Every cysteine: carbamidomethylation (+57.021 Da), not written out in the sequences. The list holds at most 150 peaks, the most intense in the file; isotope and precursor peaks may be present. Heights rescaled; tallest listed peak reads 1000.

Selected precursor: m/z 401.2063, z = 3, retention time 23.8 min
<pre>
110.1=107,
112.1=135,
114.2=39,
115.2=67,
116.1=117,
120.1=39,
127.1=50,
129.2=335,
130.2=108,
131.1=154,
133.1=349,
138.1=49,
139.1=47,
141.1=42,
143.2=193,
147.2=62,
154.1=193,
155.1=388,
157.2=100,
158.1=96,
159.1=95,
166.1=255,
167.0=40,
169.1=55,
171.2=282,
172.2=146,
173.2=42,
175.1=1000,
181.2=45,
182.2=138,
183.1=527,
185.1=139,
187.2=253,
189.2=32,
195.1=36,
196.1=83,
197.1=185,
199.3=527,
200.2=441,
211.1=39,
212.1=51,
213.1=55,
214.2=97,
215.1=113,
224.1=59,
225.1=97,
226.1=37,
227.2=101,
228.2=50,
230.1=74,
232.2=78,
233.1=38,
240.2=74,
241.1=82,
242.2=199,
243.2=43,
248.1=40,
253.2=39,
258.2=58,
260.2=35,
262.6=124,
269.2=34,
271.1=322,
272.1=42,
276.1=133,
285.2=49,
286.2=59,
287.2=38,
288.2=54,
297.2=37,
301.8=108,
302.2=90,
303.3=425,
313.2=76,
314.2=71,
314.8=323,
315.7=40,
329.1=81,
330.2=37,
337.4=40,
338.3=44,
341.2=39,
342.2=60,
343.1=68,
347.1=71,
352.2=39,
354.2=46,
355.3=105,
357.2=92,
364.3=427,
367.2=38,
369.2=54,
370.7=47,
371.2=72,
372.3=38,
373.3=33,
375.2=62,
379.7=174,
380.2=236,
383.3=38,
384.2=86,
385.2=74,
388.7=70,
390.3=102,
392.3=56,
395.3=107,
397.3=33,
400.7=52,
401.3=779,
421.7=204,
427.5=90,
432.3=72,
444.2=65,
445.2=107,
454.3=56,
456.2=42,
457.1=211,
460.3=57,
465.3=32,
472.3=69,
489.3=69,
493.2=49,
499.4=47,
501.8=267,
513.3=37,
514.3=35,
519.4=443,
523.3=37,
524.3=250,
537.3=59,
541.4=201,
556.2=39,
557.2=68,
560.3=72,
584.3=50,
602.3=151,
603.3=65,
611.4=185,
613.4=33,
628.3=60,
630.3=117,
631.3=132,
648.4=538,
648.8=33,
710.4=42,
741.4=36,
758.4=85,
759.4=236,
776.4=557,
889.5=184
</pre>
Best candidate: QACDVSPIRR
Match confidence: high
PTMs: only the fixed ones
Chemical formula: C48H84N18O16S
Monoisotopic mass: 1200.6033 Da
Error: -5.2 ppm
Share of listed intensity explained: 21%
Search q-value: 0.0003
Neutral mass: 1200.597 Da
Peaks accounted for:
y1: 175.1
y4: 541.4
y4^2: 271.1
y5: 628.3
y5^2: 314.8
y6^2: 364.3
y7^2: 421.7
y8^2: 501.8
b7: 758.4
b7^2: 379.7
b2-H2O: 182.2
b2-NH3: 183.1
b4-H2O: 457.1

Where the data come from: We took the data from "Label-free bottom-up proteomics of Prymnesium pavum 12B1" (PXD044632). organism=Prymnesium parvum. Experimental condition: strain: 12B1; material: lyophilized cell pellet; extract: tryptic peptides (urea/SDS lysate). The sample was digested using trypsin. Mass spectrometer: Orbitrap Fusion. Fragmentation method: HCD. The fragment scans are low resolution (about ±0.5 m/z).